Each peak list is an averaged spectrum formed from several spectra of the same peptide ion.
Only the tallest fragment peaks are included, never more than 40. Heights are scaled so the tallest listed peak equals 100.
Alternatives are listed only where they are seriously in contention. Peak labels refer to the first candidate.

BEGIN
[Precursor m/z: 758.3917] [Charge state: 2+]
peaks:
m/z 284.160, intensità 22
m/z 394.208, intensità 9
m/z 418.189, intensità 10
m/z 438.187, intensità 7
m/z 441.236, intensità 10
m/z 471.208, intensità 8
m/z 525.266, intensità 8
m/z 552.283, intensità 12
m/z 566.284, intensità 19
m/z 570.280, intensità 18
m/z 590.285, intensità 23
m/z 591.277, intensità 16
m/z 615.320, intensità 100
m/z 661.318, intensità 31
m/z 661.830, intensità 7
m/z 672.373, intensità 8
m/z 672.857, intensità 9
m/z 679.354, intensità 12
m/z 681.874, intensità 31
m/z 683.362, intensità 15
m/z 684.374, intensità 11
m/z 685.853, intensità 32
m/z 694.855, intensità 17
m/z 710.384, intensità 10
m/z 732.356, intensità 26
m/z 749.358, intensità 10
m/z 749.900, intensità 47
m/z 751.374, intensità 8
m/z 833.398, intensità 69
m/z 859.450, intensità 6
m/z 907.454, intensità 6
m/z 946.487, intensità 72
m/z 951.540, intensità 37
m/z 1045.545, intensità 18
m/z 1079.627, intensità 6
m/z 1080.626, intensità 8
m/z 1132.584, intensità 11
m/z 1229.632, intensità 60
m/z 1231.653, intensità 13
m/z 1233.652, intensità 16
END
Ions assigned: y4 = 418.189, y6 +TA = 590.285, y7 +A = 661.318, y8 +A = 732.356, y9 +T = 833.398, y10 +L = 946.487, y11 +V = 1045.545, y12 +S = 1132.584, y13 +P = 1229.632, y13 2+ = 615.320, y14 2+ +Q = 679.354, b5 = 471.208, b6 +V = 570.280, b7 +L = 683.362, int PSV = 284.160, b7 M+1 = 684.374
Rank 1: TGQPSVLTAATAN[Deamidated]GAR
Probability: 99%
Modifications: deamidation on N13

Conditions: The sample analysed here came from Zea mays. These are CID spectra.